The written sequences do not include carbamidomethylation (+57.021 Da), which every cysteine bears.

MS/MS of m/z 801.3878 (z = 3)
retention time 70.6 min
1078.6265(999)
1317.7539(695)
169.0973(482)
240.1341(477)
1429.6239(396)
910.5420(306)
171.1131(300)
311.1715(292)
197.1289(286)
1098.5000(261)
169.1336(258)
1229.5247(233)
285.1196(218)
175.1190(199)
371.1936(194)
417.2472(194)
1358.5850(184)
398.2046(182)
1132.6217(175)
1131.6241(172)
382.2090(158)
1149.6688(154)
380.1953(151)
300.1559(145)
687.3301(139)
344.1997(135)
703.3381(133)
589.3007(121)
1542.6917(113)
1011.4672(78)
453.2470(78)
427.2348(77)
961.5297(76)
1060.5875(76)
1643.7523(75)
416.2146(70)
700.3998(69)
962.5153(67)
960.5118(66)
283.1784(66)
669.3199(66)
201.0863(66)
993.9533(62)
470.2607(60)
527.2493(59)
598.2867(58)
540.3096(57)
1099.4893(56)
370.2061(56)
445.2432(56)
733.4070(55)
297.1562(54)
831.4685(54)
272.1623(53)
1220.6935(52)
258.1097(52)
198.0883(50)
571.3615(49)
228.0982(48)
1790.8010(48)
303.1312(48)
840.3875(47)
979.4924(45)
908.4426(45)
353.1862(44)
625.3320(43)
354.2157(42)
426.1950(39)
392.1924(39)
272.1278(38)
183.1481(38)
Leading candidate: IGTGSPVFTIAEMSGNHNGDLER, probability 99%
Elemental formula: C101H160N30O36S
Mass error: +3.5 ppm
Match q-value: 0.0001
Observed mass: 2401.142 Da
Fragment matches:
- y(1), 175.1190
- y(3), 417.2472
- y(5), 589.3007
- y(6), 703.3381
- y(7), 840.3875
- y(9), 1011.4672
- y(10), 1098.5000
- y(11), 1229.5247
- y(12), 1358.5850
- y(13), 1429.6239
- y(14), 1542.6917
- y(15), 1643.7523
- y(16), 1790.8010
- y(18)²⁺, 993.9533
- b(2), 171.1131
- b(3), 272.1623
- b(5), 416.2146
- b(4)-H2O, 311.1715
- b(5)-H2O, 398.2046
- internal GTGS, 303.1312
- internal PVF, 344.1997
- internal PVFT, 445.2432

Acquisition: organism=Microbacterium sp. Experimental condition: strain: HG3. Enzyme: trypsin. Analysis was carried out on Q Exactive HF.